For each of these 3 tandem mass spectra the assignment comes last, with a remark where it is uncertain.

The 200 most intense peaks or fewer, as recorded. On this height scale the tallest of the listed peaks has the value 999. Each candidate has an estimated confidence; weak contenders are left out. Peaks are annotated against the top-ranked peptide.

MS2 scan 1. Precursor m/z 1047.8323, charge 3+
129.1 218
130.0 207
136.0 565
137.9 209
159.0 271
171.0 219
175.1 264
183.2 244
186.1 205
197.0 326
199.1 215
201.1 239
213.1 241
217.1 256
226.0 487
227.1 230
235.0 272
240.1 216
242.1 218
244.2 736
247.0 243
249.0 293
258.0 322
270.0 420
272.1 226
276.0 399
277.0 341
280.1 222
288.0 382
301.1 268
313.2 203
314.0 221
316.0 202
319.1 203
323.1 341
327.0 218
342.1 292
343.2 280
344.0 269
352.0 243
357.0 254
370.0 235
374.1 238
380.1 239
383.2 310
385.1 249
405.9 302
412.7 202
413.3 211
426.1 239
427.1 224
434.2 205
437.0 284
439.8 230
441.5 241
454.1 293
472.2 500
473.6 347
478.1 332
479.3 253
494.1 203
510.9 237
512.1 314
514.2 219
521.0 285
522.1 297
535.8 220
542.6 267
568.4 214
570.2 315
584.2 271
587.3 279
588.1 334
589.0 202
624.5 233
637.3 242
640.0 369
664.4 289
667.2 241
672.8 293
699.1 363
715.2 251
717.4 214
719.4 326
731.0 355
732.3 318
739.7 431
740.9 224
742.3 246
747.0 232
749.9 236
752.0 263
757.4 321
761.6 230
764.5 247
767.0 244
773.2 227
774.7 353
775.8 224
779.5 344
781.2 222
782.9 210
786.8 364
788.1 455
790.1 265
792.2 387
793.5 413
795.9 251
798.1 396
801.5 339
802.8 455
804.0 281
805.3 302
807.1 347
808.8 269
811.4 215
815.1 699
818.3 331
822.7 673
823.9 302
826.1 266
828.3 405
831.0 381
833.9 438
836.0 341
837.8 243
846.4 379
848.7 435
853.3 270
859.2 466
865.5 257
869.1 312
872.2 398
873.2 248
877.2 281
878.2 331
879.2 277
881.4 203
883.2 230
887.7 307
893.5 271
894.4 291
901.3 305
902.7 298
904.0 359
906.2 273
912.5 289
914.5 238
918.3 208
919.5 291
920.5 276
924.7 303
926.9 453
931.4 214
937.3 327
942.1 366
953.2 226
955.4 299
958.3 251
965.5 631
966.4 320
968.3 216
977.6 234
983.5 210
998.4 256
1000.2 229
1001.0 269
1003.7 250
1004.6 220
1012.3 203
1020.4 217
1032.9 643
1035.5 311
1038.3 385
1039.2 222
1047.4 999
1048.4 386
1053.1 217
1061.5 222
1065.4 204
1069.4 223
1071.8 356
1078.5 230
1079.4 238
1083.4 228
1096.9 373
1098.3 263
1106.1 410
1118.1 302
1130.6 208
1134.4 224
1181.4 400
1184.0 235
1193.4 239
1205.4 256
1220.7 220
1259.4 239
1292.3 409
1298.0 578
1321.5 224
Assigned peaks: 175.1 is y1; 272.1 is y2; 808.8 is b13(2+); 818.3 is y7; 931.4 is y8; 1012.3 is y17(2+); 1106.1 is b18(2+)
Shortlist:
- [Acetyl]-S[Phospho]PVSDES[Phospho]SKPRDEKKPQIIDESSKPR, 0.25
- [Acetyl]-S[Phospho]PVS[Phospho]DESSKPRDEKKPQIIDESSKPR, 0.20
- [Acetyl]-S[Phospho]PVSDESS[Phospho]KPRDEKKPQIIDESSKPR, 0.10
Precursor neutral mass: 3140.475 Da

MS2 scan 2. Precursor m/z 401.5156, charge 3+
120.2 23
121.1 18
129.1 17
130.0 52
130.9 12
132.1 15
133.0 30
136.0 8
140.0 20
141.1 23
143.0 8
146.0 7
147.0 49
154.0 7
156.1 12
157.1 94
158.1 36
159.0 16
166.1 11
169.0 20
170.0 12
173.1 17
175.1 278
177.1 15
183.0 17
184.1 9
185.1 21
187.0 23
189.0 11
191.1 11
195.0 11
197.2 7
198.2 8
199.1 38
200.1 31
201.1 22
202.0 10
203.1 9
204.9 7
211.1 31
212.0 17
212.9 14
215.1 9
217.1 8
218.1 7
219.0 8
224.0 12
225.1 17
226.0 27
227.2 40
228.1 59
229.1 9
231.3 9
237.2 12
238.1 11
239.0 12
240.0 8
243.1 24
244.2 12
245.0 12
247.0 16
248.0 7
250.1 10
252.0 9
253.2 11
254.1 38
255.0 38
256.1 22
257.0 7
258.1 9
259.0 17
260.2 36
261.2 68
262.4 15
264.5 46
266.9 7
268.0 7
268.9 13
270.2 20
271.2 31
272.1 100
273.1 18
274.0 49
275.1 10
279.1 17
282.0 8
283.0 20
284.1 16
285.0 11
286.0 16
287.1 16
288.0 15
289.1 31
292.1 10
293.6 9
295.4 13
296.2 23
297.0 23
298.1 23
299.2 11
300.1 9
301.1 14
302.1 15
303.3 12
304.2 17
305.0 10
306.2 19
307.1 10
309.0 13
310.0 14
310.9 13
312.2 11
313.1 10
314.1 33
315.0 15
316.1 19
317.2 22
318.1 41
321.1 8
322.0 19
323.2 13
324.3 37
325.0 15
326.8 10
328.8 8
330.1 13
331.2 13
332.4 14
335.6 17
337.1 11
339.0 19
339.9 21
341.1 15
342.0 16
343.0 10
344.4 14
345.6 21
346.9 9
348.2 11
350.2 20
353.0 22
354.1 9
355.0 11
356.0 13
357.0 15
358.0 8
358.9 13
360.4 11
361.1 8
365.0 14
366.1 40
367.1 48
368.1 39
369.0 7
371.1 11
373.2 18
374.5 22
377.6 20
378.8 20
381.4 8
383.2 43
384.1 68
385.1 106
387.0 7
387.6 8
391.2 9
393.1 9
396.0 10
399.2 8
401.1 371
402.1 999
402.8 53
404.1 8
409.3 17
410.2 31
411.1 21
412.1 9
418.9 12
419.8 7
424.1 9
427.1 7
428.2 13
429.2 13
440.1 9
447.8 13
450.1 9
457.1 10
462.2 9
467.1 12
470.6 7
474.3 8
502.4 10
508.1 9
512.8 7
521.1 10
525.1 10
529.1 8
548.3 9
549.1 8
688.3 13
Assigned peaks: 157.1 is a2 or y1-H2O; 175.1 is y1; 228.1 is a3; 254.1 is y2-H2O; 272.1 is y2; 367.1 is y3-H2O; 385.1 is y3
Shortlist:
- ALAVS[Phospho]GGT[Phospho]LPR picked at isotope +1, 0.99
Modifications: phosphorylation on S5 and phosphorylation on T8 | Backbone bonds with an ion: 3 of 10 | From protein: General receptor for phosphoinositides 1-associated scaffold protein (Tamalin, Q9JJA9) | Precursor neutral mass: 1201.525 Da (M+1 peak)

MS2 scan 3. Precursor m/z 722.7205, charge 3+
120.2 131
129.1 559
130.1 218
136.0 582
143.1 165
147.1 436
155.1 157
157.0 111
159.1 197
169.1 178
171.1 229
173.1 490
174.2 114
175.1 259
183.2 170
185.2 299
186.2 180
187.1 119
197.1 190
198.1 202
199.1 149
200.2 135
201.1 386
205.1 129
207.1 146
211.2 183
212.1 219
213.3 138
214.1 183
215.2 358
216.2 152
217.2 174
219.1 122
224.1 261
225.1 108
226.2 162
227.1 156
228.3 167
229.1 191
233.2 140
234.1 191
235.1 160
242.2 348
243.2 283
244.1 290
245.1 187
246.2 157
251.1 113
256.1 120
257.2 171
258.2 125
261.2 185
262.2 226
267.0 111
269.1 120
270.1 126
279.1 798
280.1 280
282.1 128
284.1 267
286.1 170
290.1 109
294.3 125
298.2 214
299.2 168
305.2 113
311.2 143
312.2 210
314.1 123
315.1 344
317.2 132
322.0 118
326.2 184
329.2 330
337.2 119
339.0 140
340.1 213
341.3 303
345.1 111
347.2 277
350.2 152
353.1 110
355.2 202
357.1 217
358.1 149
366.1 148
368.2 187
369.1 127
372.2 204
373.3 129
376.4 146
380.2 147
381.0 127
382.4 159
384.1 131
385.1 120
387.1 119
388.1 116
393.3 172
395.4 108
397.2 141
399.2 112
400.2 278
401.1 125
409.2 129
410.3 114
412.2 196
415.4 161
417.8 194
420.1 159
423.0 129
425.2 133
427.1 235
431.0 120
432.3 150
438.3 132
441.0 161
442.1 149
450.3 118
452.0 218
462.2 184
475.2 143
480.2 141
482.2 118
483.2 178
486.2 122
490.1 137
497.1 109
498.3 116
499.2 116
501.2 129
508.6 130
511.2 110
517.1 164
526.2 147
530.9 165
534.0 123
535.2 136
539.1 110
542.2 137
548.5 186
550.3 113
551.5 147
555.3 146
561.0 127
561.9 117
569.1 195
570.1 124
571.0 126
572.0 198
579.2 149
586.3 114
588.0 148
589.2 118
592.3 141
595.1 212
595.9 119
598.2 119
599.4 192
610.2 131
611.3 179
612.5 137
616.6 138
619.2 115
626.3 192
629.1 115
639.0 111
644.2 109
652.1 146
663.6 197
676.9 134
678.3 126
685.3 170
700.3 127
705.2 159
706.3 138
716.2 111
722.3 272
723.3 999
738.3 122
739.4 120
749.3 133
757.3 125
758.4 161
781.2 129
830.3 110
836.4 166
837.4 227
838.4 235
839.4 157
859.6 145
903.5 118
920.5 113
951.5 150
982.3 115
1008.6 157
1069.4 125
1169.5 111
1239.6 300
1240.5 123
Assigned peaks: nothing assigned
Shortlist: unknown
Precursor neutral mass: 2165.140 Da

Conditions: The biological material was derived from Mus musculus. Instrument for these spectra: Orbitrap Fusion Lumos. The fragment scans are low resolution (about ±0.5 m/z).